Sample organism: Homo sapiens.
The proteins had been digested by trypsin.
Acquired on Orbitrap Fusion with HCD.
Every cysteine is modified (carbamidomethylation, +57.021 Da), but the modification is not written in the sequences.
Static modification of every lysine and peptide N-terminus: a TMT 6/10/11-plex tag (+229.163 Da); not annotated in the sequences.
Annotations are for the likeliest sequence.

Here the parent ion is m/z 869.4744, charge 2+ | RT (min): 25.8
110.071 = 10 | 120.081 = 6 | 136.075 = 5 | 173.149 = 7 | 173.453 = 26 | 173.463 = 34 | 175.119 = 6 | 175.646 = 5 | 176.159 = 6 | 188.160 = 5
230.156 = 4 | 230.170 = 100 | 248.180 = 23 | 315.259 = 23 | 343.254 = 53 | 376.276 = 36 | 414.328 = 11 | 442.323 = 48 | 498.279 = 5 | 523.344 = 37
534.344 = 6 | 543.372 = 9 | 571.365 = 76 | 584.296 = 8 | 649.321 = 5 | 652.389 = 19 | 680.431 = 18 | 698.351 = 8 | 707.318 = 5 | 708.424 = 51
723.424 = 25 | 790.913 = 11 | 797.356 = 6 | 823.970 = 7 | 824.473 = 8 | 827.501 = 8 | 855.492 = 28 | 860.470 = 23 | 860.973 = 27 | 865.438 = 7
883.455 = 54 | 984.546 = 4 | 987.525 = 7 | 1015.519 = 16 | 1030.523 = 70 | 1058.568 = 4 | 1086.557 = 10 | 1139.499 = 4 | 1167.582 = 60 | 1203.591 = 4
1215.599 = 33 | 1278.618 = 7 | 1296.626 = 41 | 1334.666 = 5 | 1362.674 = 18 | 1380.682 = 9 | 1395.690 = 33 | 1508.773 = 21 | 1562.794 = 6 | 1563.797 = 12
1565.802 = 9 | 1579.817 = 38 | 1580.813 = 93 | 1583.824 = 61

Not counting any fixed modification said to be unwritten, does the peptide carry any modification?
No modifications to list.

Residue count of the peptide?
Residue count: 10.

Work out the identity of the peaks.
- 376.276: y1
- 523.344: y2
- 652.389: y3
- 723.424: y4
- 883.455: y5
- 1030.523: y6
- 1167.582: y7
- 584.296: y7 2+
- 1296.626: y8
- 1395.690: y9
- 698.351: y9 2+
- 343.254: b1
- 442.323: b2
- 571.365: b3
- 708.424: b4
- 855.492: b5
- 1015.519: b6
- 1086.557: b7
- 1215.599: b8
- 1362.674: b9
- 865.438: y5-H2O
- 1278.618: y8-H2O
- 315.259: a1
- 414.328: a2
- 543.372: a3
- 680.431: a4
- 827.501: a5
- 987.525: a6
- 1058.568: a7
- 860.470: precursor-H2O 2+
- 110.071: imm H
- 120.081: imm F
- 230.170: whole tag
- 860.973: precursor-H2O 2+ 13C

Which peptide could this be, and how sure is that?
LVEHFCAEFK 99%

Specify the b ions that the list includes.
b1, b2, b3, b4, b5, b6, b7, b8 and b9.

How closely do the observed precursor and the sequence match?
The calculated m/z comes out at 869.4736, for an error of +1.0 ppm.

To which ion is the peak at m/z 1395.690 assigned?
The ion observed at m/z 1395.690 is y9. It represents the last 9 residues (VEHFCAEFK), charge 1+.